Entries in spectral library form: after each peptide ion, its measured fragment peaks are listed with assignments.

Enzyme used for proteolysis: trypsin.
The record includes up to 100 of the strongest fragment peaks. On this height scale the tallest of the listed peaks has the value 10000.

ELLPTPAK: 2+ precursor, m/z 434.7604
120.081 ... 928
129.102 ... 1239 "y1-H2O"
136.075 ... 928
141.102 ... 491 "internal-PA-CO"
143.118 ... 707
147.112 ... 1512 "y1"
149.023 ... 771
150.950 ... 1071
155.081 ... 1157
158.091 ... 398
159.091 ... 411
168.961 ... 468
169.097 ... 823 "internal-PA"
171.112 ... 807 "internal-PT-CO"
175.086 ... 846
175.119 ... 1970
178.946 ... 665
183.149 ... 401
185.164 ... 559
187.108 ... 544
187.144 ... 581
197.129 ... 1597
199.108 ... 775 "internal-PT"
199.180 ... 480
208.953 ... 545
209.092 ... 589
210.950 ... 2141
212.949 ... 573
213.185 ... 620
215.139 ... 5698 "a2"
218.150 ... 583 "y2"
221.092 ... 632
225.123 ... 884 "b2-H2O"
243.134 ... 2661 "b2"
257.155 ... 2372 "y5(2+)"
278.877 ... 555
283.013 ... 1173
295.885 ... 1375
297.193 ... 511 "y3-H2O"
315.203 ... 10000 "y3"
318.109 ... 540
339.025 ... 446
357.061 ... 579
357.100 ... 561
368.686 ... 762
369.223 ... 634
381.697 ... 546
390.699 ... 1632
397.220 ... 617
416.249 ... 1666 "y4"
426.236 ... 853
495.291 ... 1514 "y5-H2O"
513.304 ... 4282 "y5"
545.146 ... 437
626.392 ... 1010 "y6"
682.436 ... 526
743.436 ... 1232
769.461 ... 510
Confidence in the match: high

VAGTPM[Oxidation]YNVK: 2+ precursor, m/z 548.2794
129.102 ... 875 "y1-H2O"
130.086 ... 461 "y1-NH3"
131.081 ... 184
136.076 ... 10000 "imm. Y"
141.066 ... 284
143.118 ... 2476 "a2"
147.113 ... 983 "y1"
159.077 ... 374
171.113 ... 2103 "b2"
171.149 ... 1724
175.119 ... 398
181.097 ... 220
184.108 ... 148
185.055 ... 182
186.087 ... 157
199.144 ... 444
200.139 ... 249 "a3"
207.113 ... 7881
212.104 ... 208 "internal-AGT-H2O"
218.150 ... 1566
226.118 ... 229
228.134 ... 783 "b3"
230.077 ... 417
230.113 ... 259 "internal-AGT"
233.092 ... 193
235.107 ... 1338
242.150 ... 248
244.129 ... 655
245.097 ... 435
251.102 ... 323
256.092 ... 182
278.113 ... 188
279.097 ... 814
283.176 ... 160
284.160 ... 150
301.115 ... 407
311.170 ... 165 "b4-H2O"
315.166 ... 369
315.202 ... 147
317.218 ... 963
329.182 ... 150 "b4"
340.162 ... 179
343.196 ... 398 "y3-NH3"
350.135 ... 384
352.193 ... 267 "y6-CH4SO(2+)"
360.224 ... 296 "y3"
367.123 ... 147
384.192 ... 1085 "y6(2+)"
388.255 ... 833
393.138 ... 175
408.156 ... 163 "internal-PM[Oxidation]Y"
409.217 ... 158
412.180 ... 232
414.235 ... 235
419.156 ... 268
422.221 ... 299
425.710 ... 220 "y7-H2O(2+)"
429.210 ... 292
438.161 ... 259
454.219 ... 178 "y8-H2O(2+)"
455.187 ... 432
456.173 ... 238
458.203 ... 248
459.293 ... 802
473.197 ... 200
509.196 ... 373
522.202 ... 433 "internal-PM[Oxidation]YN"
523.288 ... 432 "y4"
526.223 ... 332
527.210 ... 681
544.235 ... 611
545.231 ... 227
557.266 ... 219
560.340 ... 1174
593.270 ... 187
594.293 ... 146
598.259 ... 168
606.317 ... 161
621.270 ... 294 "internal-PM[Oxidation]YNV"
626.282 ... 226
631.378 ... 782
643.303 ... 173
651.318 ... 544
670.320 ... 215 "y5"
703.376 ... 1423 "y6-CH4SO"
745.420 ... 625
767.374 ... 1265 "y6"
780.363 ... 515
843.429 ... 566
844.421 ... 173
860.446 ... 1345
878.365 ... 151
895.390 ... 1392
907.423 ... 157
914.451 ... 149
925.447 ... 406 "y8"
926.433 ... 161
932.484 ... 330 "y9-CH4SO"
994.445 ... 184
996.484 ... 273 "y9"
Confidence in the match: high